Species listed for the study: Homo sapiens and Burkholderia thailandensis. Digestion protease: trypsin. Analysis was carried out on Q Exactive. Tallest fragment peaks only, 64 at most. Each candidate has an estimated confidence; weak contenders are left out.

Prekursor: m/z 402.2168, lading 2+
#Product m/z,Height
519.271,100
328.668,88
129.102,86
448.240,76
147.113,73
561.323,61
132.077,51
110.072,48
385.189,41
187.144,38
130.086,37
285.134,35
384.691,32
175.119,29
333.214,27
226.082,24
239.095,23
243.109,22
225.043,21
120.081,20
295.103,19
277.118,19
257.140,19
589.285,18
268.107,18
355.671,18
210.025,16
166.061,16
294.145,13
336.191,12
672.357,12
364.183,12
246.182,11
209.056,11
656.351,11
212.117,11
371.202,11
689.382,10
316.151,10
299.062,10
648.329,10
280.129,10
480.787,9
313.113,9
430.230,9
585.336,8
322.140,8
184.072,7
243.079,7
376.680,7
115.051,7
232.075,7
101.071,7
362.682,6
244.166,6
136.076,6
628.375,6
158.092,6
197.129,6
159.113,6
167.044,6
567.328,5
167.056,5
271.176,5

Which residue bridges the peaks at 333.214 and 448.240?
A difference of 115.026 is observed; it matches aspartate (D), residue mass 115.027.

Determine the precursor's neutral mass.
It is 802.419 Da, since (m/z − 1.00728) × 2 gives that value.

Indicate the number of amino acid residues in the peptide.
7 residues.

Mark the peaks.
147.113: y1 +K
246.182: y2 +V
333.214: y3 +S
448.240: y4 +D
561.323: y5 +I
689.382: y6 +Q
243.109: b2 +NQ
129.102: y1-H2O
130.086: y1-NH3
430.230: y4-H2O
672.357: y6-NH3
336.191: y6-H2O^2
226.082: b2-NH3
316.151: IDS internal
101.071: Imm-Q

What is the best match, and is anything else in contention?
- NQIDSVK	99%

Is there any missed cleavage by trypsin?
Zero missed sites.

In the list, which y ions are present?
y1, y2, y3, y4, y5 and y6.

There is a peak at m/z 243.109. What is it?
The peak at m/z 243.109 comes from b2, that is, the first 2 residues (NQ), charge 1+.